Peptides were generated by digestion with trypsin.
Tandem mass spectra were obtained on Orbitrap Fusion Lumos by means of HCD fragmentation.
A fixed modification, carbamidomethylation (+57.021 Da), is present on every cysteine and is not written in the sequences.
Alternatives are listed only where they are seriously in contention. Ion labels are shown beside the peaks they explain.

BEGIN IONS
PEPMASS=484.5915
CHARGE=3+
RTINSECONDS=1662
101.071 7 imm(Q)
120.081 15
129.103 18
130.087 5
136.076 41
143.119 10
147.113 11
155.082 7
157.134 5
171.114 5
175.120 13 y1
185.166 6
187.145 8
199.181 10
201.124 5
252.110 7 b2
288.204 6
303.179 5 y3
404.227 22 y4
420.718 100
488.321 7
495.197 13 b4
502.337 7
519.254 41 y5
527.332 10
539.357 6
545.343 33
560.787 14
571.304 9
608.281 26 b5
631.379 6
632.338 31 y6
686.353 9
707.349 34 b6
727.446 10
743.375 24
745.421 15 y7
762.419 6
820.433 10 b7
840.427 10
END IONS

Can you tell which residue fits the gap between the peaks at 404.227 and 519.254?
A residue mass of 115.027, that of aspartate (D), matches the observed gap of 115.027.

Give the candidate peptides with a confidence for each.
{"NHQDLVIIDTAGR": 0.99}

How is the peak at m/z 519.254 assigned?
mz=519.254; ion=y5; description=the last 5 residues (DTAGR), charge 1+